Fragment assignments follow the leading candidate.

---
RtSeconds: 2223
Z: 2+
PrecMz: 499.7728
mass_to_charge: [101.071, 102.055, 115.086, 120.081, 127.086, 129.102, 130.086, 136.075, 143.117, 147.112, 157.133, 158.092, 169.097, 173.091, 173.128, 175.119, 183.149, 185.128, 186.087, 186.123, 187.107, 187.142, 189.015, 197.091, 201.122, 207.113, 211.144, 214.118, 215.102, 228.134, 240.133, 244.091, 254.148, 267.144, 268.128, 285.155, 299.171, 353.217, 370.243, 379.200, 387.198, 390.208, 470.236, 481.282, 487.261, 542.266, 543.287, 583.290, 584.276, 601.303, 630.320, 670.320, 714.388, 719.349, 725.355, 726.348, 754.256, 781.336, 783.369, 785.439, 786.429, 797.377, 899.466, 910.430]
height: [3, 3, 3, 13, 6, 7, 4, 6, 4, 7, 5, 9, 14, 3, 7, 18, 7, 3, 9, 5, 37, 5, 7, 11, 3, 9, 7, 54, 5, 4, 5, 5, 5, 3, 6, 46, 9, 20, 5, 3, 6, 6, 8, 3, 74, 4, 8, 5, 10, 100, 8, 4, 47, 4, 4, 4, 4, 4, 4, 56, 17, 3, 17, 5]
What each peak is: 157.133 [internal AI-CO]; 158.092 [y1-NH3]; 175.119 [y1]; 185.128 [internal AI]; 186.087 [internal NA]; 186.123 [a2]; 197.091 [b2-NH3]; 214.118 [b2]; 228.134 [internal IN]; 267.144 [b3-H2O]; 268.128 [b3-NH3]; 285.155 [b3]; 299.171 [internal NAI]; 390.208 [y4]; 470.236 [y5-NH3]; 487.261 [y5]; 583.290 [y6-H2O]; 584.276 [y6-NH3]; 601.303 [y6]; 714.388 [y7]; 899.466 [y9]
Suggested sequence: VNAINPGGTR
Reliability: almost certain
Close rivals: n/a
Mods: none
Chemical formula: C41H71N15O14
Calculated monoisotopic mass: 997.5305 Da
Precursor mass error: +0.6 ppm
Share of listed intensity explained: 57%
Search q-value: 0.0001
Observed mass: 997.531 Da

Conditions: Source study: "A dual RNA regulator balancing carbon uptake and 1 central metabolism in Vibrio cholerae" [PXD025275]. Origin (species): Vibrio cholerae O1 biovar El Tor str. N16961. Sample conditions: material: cell lysate immunoprecipitate; genotype: wild type with empty vector control; treatment: anti-FLAG pull-down; medium: LB; time: mid-log phase. Peptides were generated by digestion with trypsin. The measurements used Q Exactive Plus as the mass spectrometer and HCD for fragmentation.